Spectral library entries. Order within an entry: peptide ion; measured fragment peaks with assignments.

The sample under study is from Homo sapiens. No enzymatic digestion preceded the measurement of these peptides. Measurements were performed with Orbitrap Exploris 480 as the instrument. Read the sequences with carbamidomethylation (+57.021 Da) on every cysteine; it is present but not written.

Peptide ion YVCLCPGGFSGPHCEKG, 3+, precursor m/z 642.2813
120.081 14 F immonium
129.103 28
133.043 43 C(cam) immonium
136.076 78 Y immonium
178.054 29
204.135 8 y2
210.026 47
212.020 9
235.145 100 a2
246.128 36 CL-CO internal
263.140 31 b2
274.123 36 CL internal
332.160 9
409.871 17
423.170 31 b3
434.154 35 CLC internal
493.208 10 y4
554.901 12 y15³⁺
562.282 8
566.743 8 y11²⁺
588.229 10
599.975 8
606.253 10
615.274 95 y12²⁺
637.295 20
640.615 8
686.284 8 y13-H2O²⁺
686.779 12 y13-NH3²⁺
695.290 64 y13²⁺
701.342 12
710.124 7
710.369 13
727.320 9 y6
751.831 13 y14²⁺
784.344 13 y7
831.847 43 y15²⁺
871.367 17 y8
1075.459 8 y10
1132.491 12 y11
1229.539 64 y12
P(correct): 99%

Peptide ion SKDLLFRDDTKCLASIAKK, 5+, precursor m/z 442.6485
120.081 7 F immonium
129.103 100 y1-H2O
133.086 11
143.071 6
147.113 11 y1
200.140 12 AK internal
201.124 19 SI internal
216.135 11 b2
246.128 8
273.688 7 y5²⁺
275.209 9 y2
295.094 8
331.164 7 b3
346.246 39 y3
355.892 10
367.887 8
373.891 38 y10³⁺
439.049 12 precursor-H2O⁵⁺
439.245 12 precursor-NH3⁵⁺
439.449 8 precursor-NH3⁵⁺ iso1
445.761 17 y8²⁺
459.330 11 y4
493.916 9 b12³⁺
504.755 7
522.277 8
531.616 11 b13³⁺
545.782 37 b9²⁺
545.949 9
546.366 19 y5
551.632 7 y14³⁺
551.964 9 y14³⁺ iso1
555.287 7 b14³⁺
574.968 7
578.629 8
584.304 7 b15³⁺
589.329 13 y15³⁺
617.400 10 y6
647.316 9
875.426 15
876.441 8
P(correct): 99%